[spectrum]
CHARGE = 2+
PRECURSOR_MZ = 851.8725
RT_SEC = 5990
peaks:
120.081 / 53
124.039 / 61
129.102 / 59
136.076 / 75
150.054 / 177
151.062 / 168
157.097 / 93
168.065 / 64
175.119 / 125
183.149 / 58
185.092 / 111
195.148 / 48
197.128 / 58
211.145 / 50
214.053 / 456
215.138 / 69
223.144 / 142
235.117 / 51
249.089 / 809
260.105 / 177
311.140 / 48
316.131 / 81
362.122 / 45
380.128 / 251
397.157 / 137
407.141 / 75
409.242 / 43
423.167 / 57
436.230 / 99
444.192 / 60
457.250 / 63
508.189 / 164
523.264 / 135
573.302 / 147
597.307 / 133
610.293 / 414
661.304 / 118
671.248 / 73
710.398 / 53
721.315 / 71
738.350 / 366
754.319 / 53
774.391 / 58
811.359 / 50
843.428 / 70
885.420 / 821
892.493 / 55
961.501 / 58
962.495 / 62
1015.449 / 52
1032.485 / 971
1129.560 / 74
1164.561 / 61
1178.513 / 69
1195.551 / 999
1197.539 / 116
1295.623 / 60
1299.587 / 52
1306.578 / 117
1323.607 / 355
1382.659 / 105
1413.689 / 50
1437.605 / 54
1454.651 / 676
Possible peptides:
* TM(+15.99)MQYFFQSSNFR [0.99]
Calculated monoisotopic mass: 1701.7279 Da | Intensity explained: 69% | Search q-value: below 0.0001 | Source protein: CotJC protein (BATR1942_10415, A0ABM5LYM1) | Organism: Bacillus atrophaeus | Neutral mass: 1701.730 Da | Stretches of unproven order: T1-M2, N11-F12
Assigned peaks:
- immonium F, 120.081
- immonium Y, 136.076
- y1, 175.119
- b2-CH4SO, 185.092
- b2, 249.089
- int(MQ), 260.105
- int(YF), 311.140
- b3-CH4SO, 316.131
- b3-H2O, 362.122
- b3, 380.128
- int(M(+15.99)MQ), 407.141
- int(MQY), 423.167
- y3, 436.230
- b4-CH4SO, 444.192
- b4, 508.189
- y4, 523.264
- y5, 610.293
- b5, 671.248
- y6, 738.350
- b6-CH4SO, 754.319
- y7, 885.420
- y8, 1032.485
- y9-NH3, 1178.513
- y9, 1195.551
- y10-NH3, 1306.578
- y10, 1323.607
- y11, 1454.651
Probably mixed in: ITAQHDLIYDELINHIGM(+15.99)PNAR (3+, m/z 850.76): b2 215.138, y4 457.250, y6 661.304, y7 774.391, b8 892.493

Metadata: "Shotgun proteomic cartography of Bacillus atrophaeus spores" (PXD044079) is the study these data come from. The analysed material came from Bacillus atrophaeus ATCC 9372. Sample conditions: strain: ATCC 9372; material: spores; extract: SDS-PAGE single band, trypsin digest. The protease here was trypsin. Spectra from Q Exactive HF.